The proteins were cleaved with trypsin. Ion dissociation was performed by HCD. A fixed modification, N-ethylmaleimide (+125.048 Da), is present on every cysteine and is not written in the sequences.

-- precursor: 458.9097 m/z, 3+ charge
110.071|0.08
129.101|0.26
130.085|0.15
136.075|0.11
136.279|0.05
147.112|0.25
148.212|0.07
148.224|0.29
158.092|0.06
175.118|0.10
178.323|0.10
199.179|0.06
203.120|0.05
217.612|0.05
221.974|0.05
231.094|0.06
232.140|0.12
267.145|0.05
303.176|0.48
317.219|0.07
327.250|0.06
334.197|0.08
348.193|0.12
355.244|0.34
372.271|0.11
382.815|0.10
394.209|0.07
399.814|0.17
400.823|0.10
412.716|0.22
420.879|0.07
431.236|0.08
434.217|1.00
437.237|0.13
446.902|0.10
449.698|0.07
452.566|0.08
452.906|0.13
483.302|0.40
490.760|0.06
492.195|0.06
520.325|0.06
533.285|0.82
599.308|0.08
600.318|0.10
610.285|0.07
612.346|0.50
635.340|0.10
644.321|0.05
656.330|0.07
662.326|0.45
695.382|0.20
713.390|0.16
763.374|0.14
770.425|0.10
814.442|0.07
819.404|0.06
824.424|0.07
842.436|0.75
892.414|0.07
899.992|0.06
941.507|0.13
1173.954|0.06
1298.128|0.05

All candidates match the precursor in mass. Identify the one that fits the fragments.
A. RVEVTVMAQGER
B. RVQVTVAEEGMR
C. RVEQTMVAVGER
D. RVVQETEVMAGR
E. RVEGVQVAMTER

Answer: D
The counts of b and y ions that match are 1 for A, 3 for B, 1 for C, 16 for D and 1 for E.

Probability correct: 99%
Labelled peaks:
175.118	y(1)
232.140	y(2)
303.176	y(3)
434.217	y(4)
217.612	y(4)++
533.285	y(5)
267.145	y(5)++
662.326	y(6)
763.374	y(7)
892.414	y(8)
355.244	b(3)
483.302	b(4)
612.346	b(5)
713.390	b(6)
842.436	b(7)
941.507	b(8)
158.092	y(1)-NH3
644.321	y(6)-H2O
695.382	b(6)-H2O
348.193	b(6)-H2O++
824.424	b(7)-H2O
412.716	b(7)-H2O++
327.250	a(3)
814.442	a(7)
452.906	precursor-H2O+++
231.094	ET internal